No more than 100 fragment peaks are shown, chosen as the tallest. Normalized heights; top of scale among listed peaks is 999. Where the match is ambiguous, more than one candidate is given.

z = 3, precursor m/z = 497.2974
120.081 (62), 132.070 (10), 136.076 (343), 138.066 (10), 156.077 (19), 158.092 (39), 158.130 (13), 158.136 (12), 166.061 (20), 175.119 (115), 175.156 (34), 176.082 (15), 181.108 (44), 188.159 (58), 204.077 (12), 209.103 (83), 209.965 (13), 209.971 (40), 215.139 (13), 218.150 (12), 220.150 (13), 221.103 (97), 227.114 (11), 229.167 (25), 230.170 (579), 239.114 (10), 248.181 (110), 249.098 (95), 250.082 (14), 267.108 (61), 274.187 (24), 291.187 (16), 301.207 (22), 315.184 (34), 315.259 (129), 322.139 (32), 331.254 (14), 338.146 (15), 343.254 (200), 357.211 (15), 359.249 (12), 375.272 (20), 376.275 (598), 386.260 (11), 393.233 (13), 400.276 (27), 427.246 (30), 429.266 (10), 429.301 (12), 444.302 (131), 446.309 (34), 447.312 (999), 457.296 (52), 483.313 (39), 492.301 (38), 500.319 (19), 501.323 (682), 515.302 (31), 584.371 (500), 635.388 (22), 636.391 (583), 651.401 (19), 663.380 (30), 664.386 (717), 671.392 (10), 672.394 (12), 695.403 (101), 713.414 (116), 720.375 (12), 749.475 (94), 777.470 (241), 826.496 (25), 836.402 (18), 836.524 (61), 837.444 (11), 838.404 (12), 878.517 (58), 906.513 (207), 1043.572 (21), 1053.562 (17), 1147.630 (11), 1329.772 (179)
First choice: [TMT6plex]-ITGYIEHAK[TMT6plex]
Conf.: secure
Mods: a TMT 6/10/11-plex tag on the N-terminus and a TMT 6/10/11-plex tag on K9
Chemical formula: C63[13C]8H114N14[15N]2O18
Monoisotopic mass: 1488.8706 Da
Precursor mass error: -0.2 ppm
Matched intensity: 81%
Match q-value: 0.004
Order taken from the database: none
Interpreted peaks:
- immonium Y, 136.076
- internal-HA-CO, 181.108
- internal-HA, 209.103
- tag ion, 230.170
- internal-EH-CO, 239.114
- internal-EH-H2O, 249.098
- internal-EH, 267.108
- a1, 315.259
- internal-TGY, 322.139
- internal-EHA, 338.146
- b1, 343.254
- y4++, 357.211
- y1-NH3, 359.249
- y1, 376.275
- y2-H2O, 429.301
- b2, 444.302
- y2, 447.312
- b3-H2O, 483.313
- b3, 501.323
- y3, 584.371
- a4, 636.391
- b4, 664.386
- y4-H2O, 695.403
- y4, 713.414
- a5, 749.475
- b5, 777.470
- y5, 826.496
- a6, 878.517
- b6, 906.513
- b7, 1043.572
- y8, 1147.630

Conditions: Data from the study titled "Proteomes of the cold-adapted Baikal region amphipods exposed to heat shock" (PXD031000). Recorded for this sample: organism: Eulimnogammarus verrucosus; material: whole body; mixed conditions: heat shock (24.6 °C, 24 h), control 6 °C before and after exposition, pooled reference. Enzyme: trypsin. Instrument = Q Exactive. Fragment peaks have been charge-reduced to 1+ wherever their charge could be determined.